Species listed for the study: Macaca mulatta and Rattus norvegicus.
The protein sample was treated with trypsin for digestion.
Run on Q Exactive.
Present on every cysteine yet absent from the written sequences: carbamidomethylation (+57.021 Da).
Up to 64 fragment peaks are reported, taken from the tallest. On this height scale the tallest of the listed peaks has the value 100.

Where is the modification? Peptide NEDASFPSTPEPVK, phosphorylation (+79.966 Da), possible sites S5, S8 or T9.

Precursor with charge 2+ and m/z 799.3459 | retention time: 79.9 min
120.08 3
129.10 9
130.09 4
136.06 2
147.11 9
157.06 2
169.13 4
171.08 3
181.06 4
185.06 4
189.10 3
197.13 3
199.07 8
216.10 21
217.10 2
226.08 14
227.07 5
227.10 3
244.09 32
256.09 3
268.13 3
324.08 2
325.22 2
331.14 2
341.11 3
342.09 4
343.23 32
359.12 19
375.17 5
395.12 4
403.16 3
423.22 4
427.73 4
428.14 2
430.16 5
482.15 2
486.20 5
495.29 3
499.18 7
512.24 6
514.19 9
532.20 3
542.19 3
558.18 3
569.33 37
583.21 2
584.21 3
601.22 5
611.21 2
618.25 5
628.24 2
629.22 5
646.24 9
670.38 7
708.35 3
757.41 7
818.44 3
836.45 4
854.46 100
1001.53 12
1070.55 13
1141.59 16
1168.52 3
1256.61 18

The site turns out to be S5: NEDAS(ph)FPSTPEPVK. A fit to y7 at 757.41, y8 at 854.46 and y9 at 1001.53 is obtained with S5 and not with S8. Modification at S5 explains y6 at 670.38, y8 at 854.46 and y9 at 1001.53; modification at T9 does not.

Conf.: very high
Peak identities: 147.11 y1 | 343.23 y3 | 569.33 y5 | 670.38 y6 | 757.41 y7 | 854.46 y8 | 427.73 y8^2 | 1001.53 y9 | 1168.52 y10 | 244.09 b2 | 359.12 b3 | 430.16 b4 | 129.10 y1-18 | 130.09 y1-17 | 325.22 y3-18 | 836.45 y8-18 | 1070.55 y10-98 | 1141.59 y11-98 | 1256.61 y12-98 | 226.08 b2-18 | 227.07 b2-17 | 341.11 b3-18 | 342.09 b3-17 | 499.18 b5-98 | 646.24 b6-98 | 216.10 a2 | 169.13 internal PV-28 | 197.13 internal PV | 227.10 internal PE | 423.22 internal PEPV | 512.24 internal PSTPE | 120.08 immonium F | 217.10 a2 M+1